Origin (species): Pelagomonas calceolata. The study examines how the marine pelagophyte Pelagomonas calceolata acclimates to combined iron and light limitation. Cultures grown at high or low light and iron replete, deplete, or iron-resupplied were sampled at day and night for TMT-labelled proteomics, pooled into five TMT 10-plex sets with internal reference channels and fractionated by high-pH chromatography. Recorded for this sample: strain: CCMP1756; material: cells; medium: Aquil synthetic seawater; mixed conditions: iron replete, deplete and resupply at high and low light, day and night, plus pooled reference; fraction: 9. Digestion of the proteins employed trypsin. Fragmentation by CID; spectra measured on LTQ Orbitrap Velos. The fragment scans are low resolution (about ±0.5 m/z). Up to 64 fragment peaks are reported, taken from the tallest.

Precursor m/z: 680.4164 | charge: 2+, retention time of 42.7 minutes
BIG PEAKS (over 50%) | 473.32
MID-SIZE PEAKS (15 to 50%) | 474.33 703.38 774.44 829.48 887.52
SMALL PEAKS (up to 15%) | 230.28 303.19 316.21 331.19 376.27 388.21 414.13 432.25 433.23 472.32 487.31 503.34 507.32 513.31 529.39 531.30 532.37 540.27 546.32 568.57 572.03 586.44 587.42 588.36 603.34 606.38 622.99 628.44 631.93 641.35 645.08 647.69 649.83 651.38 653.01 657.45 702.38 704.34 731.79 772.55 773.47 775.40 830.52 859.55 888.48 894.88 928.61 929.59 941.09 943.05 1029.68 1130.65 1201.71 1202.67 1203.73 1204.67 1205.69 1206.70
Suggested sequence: (+229.16)-TTVGDALPK(+229.16) (confidence 99%)
Modified residues: a TMT 6/10/11-plex tag on the N-terminus and a TMT 6/10/11-plex tag on K9; Molecular formula: C55[13C]8H108N12[15N]2O18; Monoisotopic mass: 1358.8175 Da; Precursor error: +0.5 ppm; Bonds covered: 8 of 8; Taxon: Pelagomonas calceolata
Fragment matches: 473.32 y2, 703.38 b5, 887.52 b7, 474.33 y2 M+1, 774.44 b6, 829.48 y6, 704.34 b5 M+1, 376.27 y1, 888.48 b7 M+1, 432.25 b2, 531.30 b3, 331.19 b1, 657.45 y4, 775.40 b6 M+1, 830.52 y6 M+1, 588.36 b4, 1029.68 y8, 586.44 y3, 503.34 a3, 513.31 b3-H2O, 928.61 y7, 772.55 y5, 859.55 a7, 532.37 b3 M+1, 433.23 b2 M+1, 587.42 y3 M+1, 929.59 y7 M+1, 303.19 a1